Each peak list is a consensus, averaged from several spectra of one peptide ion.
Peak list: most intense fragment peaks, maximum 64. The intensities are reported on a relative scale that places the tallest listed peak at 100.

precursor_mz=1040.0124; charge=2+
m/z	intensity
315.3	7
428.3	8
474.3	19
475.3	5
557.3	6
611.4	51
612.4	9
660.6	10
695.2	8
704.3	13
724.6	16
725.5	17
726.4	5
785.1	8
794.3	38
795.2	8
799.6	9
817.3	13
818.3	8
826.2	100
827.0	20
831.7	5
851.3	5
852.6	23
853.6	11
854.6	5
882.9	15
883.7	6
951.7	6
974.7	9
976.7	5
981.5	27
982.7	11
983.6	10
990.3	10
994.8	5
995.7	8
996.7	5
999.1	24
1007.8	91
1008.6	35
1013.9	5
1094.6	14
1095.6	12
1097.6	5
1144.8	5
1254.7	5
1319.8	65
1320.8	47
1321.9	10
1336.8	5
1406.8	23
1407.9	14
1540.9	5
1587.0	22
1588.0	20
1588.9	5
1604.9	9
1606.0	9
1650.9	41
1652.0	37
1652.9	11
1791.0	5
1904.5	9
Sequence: [Acetyl]-ASNLPM[Oxidation]SPQ[Deamidated]LEQIHGEIR
Reliability: 0.70
Other candidates: [Acetyl]-ASNLPM[Oxidation]SPQLEQ[Deamidated]IHGEIR (confidence 0.30)
From protein: Novel plant SNARE 13 (NPSN13, Q9LRP1) | Location: 2-19
Assignments, taking the likeliest candidate:
474.3	y4
611.4	y5
724.6	y6
852.6	y7
981.5	y8
1094.6	y9
1320.8	y11
826.2	y14^2
315.3	b3
428.3	b4
974.7	y17-H2O^2
475.3	y4 isotope
853.6	y7 isotope
982.7	y8 isotope
1095.6	y9 isotope
1321.9	y11 isotope

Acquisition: The sample was sourced from Arabidopsis thaliana. Fragmented by CID. Expect fragment mass errors of up to 0.5 m/z.